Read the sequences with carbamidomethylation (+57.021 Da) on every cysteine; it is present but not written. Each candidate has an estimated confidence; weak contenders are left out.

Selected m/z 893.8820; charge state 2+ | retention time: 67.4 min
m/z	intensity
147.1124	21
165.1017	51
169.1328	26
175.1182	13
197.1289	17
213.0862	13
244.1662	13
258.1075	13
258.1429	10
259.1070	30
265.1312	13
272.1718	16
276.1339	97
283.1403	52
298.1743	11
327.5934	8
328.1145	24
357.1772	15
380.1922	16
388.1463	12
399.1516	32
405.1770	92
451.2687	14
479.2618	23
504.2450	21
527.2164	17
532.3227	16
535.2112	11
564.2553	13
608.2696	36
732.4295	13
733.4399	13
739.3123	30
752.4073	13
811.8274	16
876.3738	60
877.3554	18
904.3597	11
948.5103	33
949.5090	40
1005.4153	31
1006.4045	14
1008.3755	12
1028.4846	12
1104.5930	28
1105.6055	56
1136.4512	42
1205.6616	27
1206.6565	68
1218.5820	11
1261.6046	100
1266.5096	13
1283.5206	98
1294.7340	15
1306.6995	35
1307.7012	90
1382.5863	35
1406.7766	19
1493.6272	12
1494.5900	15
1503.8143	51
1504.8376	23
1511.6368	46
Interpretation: FQEVFMEHMSNMEK
How sure: 99%
Molecular formula: C77H115N19O24S3; Error: -1.7 ppm; Intensity explained: 36%; Cleavages seen: 9 of 13; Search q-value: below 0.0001; Protein match: Macrophage scavenger receptor types I and II (MSR1, P21757); Species: Homo sapiens; Precursor neutral mass: 1785.749 Da
Fragment ions:
147.1124 → y(1)
258.1429 → y(2)-H2O
259.1070 → b(2)-NH3
276.1339 → b(2)
357.1772 → internal-QEV
388.1463 → b(3)-NH3
405.1770 → b(3)
504.2450 → b(4)
608.2696 → y(5)
739.3123 → y(6)
811.8274 → b(13)-H2O 2+
876.3738 → y(7)
1005.4153 → y(8)
1136.4512 → y(9)
1283.5206 → y(10)
1382.5863 → y(11)
1494.5900 → b(12)-NH3

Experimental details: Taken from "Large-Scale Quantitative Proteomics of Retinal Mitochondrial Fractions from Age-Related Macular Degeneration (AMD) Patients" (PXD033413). The sample is from Homo sapiens. Experimental condition: material: retinal pigment epithelium, organelle-enriched fraction; clinical group: early AMD (Minnesota Grading System stage 2). The digest was prepared with trypsin. Spectra from Orbitrap Fusion Lumos.